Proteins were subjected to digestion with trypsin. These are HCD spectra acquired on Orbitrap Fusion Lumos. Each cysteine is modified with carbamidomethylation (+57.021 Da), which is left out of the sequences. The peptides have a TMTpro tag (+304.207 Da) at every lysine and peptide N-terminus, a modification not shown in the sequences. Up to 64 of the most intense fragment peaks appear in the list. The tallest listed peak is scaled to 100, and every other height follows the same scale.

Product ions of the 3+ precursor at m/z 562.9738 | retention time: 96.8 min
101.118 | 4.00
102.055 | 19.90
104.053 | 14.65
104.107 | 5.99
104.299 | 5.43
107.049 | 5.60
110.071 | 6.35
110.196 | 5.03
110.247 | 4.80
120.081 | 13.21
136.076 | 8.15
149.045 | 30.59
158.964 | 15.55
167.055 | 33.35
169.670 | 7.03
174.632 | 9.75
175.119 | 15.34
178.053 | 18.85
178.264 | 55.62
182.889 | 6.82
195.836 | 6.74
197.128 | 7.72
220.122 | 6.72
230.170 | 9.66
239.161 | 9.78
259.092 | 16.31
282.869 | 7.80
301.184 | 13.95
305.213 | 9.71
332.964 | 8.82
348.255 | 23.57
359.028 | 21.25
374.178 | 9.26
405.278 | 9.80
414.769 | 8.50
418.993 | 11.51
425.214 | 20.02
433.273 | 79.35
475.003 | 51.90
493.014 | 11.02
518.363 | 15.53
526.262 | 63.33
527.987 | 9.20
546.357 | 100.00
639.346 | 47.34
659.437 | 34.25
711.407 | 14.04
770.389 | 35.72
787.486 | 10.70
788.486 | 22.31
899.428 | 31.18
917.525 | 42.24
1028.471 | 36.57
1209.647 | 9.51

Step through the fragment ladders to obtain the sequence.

Neutral mass 1685.900 Da (precursor m/z 562.9738, 3+).

y ions read from the C-terminal end; the starting point is water plus a proton (19.018):
y1 175.119: +156.101 = R
y3 425.214: +250.095 = maybe S + Y; order not shown
y4 526.262: +101.048 = T
y5 639.346: +113.084 = L/I
y6 770.389: +131.043 = M
y7 899.428: +129.039 = E
y8 1028.471: +129.043 = E
Last y ion to whole peptide (MH+): 658.44 = unidentified residues

Here is the b series, read from the N-terminus and starting from a proton (1.007):
b1 433.273: +432.266 = Q with the terminal +304.21
b2 546.357: +113.084 = L/I
b3 659.437: +113.080 = L/I
b4 788.486: +129.049 = E
b5 917.525: +129.039 = E

These steps get as far as QLLEEMLT[gap 250.095]R, leaving the gaps open. Each L may be isoleucine.

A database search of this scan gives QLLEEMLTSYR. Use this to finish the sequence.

SY weighs 250.095, for the gap of 250.095.
Its calculated mass is 1685.898 Da, and the precursor gives 1685.900.

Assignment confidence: near certain
Matched peaks:
| m/z | ion |
|---|---|
| 175.119 | y1 |
| 425.214 | y3 |
| 526.262 | y4 |
| 639.346 | y5 |
| 770.389 | y6 |
| 899.428 | y7 |
| 1028.471 | y8 |
| 433.273 | b1 |
| 546.357 | b2 |
| 659.437 | b3 |
| 788.486 | b4 |
| 917.525 | b5 |
| 405.278 | a1 |
| 518.363 | a2 |
| 259.092 | internal-EE |
| 102.055 | E immonium |
| 104.053 | M immonium |
| 136.076 | Y immonium |
| 305.213 | intact tag |